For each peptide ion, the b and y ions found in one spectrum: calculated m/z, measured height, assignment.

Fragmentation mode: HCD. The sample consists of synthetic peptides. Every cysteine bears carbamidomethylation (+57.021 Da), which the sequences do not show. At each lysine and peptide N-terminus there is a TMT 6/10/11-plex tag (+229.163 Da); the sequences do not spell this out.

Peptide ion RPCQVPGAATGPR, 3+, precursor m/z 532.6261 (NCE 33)
175.119 10 y(1)
193.639 5 b(1)²⁺
242.166 2 b(2)²⁺
272.172 3 y(2)
322.181 14 b(3)²⁺
329.193 4 y(3)
363.698 49 y(8)²⁺
386.210 42 b(4)²⁺
386.271 5 b(1)
430.241 6 y(4)
435.745 53 b(5)²⁺
483.324 4 b(2)
484.271 5 b(6)²⁺
501.278 8 y(5)
512.782 9 b(7)²⁺
548.300 19 b(8)²⁺
572.315 7 y(6)
583.819 20 b(9)²⁺
605.803 2 y(12)²⁺
629.337 21 y(7)
634.343 13 b(10)²⁺
643.355 3 b(3)
662.853 17 b(11)²⁺
711.380 2 b(12)²⁺
726.389 100 y(8)
771.413 5 b(4)
825.458 8 y(9)
870.482 7 b(5)
953.516 3 y(10)

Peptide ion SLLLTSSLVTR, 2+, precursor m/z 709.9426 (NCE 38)
175.119 97 y(1)
276.167 17 y(2)
317.202 98 b(1)
375.235 9 y(3)
430.286 91 b(2)
488.319 8 y(4)
543.370 100 b(3)
575.351 14 y(5)
656.454 78 b(4)
662.383 26 y(6)
757.502 29 b(5)
763.431 51 y(7)
844.534 16 b(6)
876.515 67 y(8)
931.566 40 b(7)
989.599 47 y(9)
1044.650 20 b(8)
1102.683 33 y(10)
1143.719 11 b(9)
1244.766 13 b(10)

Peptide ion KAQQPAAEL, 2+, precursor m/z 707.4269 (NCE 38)
132.102 2 y(1)
261.145 2 y(2)
332.182 2 y(3)
457.795 100 b(4)²⁺
500.271 14 y(5)
506.321 19 b(5)²⁺
541.840 92 b(6)²⁺
577.358 55 b(7)²⁺
587.428 9 b(1)
641.880 41 b(8)²⁺
658.465 6 b(2)
786.524 14 b(3)
914.582 24 b(4)
1082.672 3 b(6)
1153.709 1 b(7)

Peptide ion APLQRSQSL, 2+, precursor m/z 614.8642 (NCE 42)
132.102 8 y(1)
219.134 12 y(2)
301.207 100 b(1)
347.193 2 y(3)
398.260 24 b(2)
416.238 2 y(7)²⁺
441.772 5 b(6)²⁺
505.801 6 b(7)²⁺
511.344 51 b(3)
549.317 6 b(8)²⁺
590.326 6 y(5)
639.403 27 b(4)
718.384 8 y(6)
831.468 7 y(7)
928.521 60 y(8)

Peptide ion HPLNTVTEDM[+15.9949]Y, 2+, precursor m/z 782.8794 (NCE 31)
182.081 5 y(1)
329.117 25 y(2)
367.229 100 b(1)
396.732 42 b(5)²⁺
444.144 13 y(3)
446.266 13 b(6)²⁺
464.282 5 b(2)
496.790 11 b(7)²⁺
561.311 5 b(8)²⁺
577.366 29 b(3)
618.825 59 b(9)²⁺
674.234 8 y(5)
691.409 38 b(4)
692.342 5 b(10)²⁺
792.457 54 b(5)
891.525 70 b(6)
992.573 26 b(7)
1121.615 26 b(8)
1236.642 33 b(9)
1383.678 2 b(10)